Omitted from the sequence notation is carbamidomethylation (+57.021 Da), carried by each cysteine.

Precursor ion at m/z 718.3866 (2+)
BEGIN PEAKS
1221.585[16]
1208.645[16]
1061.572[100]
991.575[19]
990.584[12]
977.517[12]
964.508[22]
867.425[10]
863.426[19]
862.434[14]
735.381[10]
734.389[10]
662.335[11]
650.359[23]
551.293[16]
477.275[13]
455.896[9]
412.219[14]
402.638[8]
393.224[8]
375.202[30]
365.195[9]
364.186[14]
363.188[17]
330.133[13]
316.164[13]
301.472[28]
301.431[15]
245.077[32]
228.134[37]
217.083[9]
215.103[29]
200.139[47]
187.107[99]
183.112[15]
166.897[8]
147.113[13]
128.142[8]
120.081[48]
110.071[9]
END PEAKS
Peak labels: 393.224 y3 | 551.293 y5 | 650.359 y6 | 1061.572 y10 | 1208.645 y11 | 228.134 b2 | 375.202 b3 | 200.139 a2 | 187.107 int VS | 412.219 int PSNL | 120.081 Imm-F
Best match: NLFPSNLVSAAFR
ID confidence: 99%
Modifications: none
Explained intensity: 51%
Cleavages seen: 5 of 12
From protein: Amino acid transporter (SLC1A5, F1RM08)
Residues: 191-203
Protein's organism: Sus scrofa
Neutral mass: 1434.759 Da
Order not fixed by the main ion series: N1-L2, P4-L7, S9-A10, A11-R13

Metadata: Sample from Sus scrofa domesticus. The digest was prepared with trypsin. Fragmentation by HCD; spectra measured on Q Exactive HF.